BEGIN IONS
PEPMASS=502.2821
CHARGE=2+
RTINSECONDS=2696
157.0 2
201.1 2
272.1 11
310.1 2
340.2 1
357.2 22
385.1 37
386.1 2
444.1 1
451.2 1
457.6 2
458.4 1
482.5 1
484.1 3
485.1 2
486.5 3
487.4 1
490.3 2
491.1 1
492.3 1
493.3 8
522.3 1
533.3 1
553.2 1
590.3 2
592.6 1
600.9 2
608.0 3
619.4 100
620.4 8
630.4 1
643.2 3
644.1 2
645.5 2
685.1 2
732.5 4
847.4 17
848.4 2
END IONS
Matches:
1. GVDIPAYIR [0.99]
Modified residues: none
Elemental formula: C46H74N12O13
Calculated monoisotopic mass: 1002.5498 Da
Precursor error: -0.2 ppm
Share of listed intensity explained: 82%
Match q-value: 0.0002
Neutral mass: 1002.550 Da
Peak annotations:
272.1 b3
310.1 y5++
357.2 a4
385.1 b4
386.1 b4 isotope
493.3 precursor-H2O++
619.4 y5
620.4 y5 isotope
732.5 y6
847.4 y7
848.4 y7 isotope

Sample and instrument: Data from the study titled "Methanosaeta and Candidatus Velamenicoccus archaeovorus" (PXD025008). Conditions of this sample: run type: fraction series; organism: Methanosaeta and Candidatus Velamenicoccus archaeovorus (enrichment culture); material: cells; medium: methanogenic medium with limonene as carbon source; extract: 10 000 S pellet (10kS cells); fraction: gel slice 02. Proteins were digested with trypsin. MS instrument: LTQ Orbitrap Velos | fragmentation: CID. Low-resolution MS/MS; allow 0.5 m/z on fragment masses.